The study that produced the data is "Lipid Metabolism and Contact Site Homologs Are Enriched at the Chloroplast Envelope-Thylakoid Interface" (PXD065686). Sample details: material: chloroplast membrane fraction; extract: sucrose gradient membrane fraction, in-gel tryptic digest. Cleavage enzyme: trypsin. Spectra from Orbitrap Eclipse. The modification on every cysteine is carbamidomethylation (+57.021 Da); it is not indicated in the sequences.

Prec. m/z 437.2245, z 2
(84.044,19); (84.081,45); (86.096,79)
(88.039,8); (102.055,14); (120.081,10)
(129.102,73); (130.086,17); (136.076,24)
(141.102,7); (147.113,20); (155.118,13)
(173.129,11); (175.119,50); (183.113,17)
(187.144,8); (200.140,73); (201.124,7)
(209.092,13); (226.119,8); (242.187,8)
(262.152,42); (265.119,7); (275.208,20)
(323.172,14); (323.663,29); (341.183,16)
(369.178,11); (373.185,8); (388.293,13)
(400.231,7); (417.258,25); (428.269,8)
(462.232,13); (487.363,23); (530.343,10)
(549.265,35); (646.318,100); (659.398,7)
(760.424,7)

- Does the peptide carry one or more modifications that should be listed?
  No.

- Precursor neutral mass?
  The m/z less the proton mass (1.00728), all multiplied by 2, is 872.434 Da.

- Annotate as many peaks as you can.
  646.318 → y6
86.096 → imm(L/I)
200.140 → a2
175.119 → y1
262.152 → y2
549.265 → y5
323.663 → y6²⁺
84.044 → imm(E-H2O)
102.055 → imm(E)
462.232 → y4
373.185 → y3-H2O

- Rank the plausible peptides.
  #1 NLPSAESR, secure, 99%

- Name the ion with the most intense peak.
  m/z 646.318 corresponds to y6, i.e. the last 6 residues (PSAESR), charge 1+.

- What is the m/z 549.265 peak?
  At m/z 549.265: y5, corresponding to the last 5 residues (SAESR), charge 1+.

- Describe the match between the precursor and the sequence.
  Theoretical m/z = 437.2249, thus error = -0.9 ppm.

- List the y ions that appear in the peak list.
  y1, y2, y4, y5 and y6.